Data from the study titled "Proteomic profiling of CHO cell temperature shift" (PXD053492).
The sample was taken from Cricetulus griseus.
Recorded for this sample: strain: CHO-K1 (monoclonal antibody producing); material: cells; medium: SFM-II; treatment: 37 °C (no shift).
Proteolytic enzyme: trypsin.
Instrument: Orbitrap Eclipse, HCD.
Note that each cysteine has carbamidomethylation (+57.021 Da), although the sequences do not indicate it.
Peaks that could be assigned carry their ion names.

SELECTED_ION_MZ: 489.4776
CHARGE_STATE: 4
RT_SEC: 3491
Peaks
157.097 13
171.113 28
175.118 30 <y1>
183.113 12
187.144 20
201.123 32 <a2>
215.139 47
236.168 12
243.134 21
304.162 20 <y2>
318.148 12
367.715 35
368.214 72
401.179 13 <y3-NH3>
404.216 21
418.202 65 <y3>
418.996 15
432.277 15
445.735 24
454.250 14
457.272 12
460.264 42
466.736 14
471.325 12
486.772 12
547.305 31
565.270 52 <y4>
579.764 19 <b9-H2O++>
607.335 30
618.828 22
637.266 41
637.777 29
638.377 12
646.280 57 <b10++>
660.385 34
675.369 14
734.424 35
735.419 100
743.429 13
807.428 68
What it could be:
#1 EVYKEHFQDDVFNER (0.90)
Modifications: none | Elemental formula: C87H123N23O29 | Theoretical neutral mass: 1953.8857 Da | Mass error: -2.3 ppm | Bonds covered: 5 of 14 | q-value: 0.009 | Residues the ladder does not order: E1-D10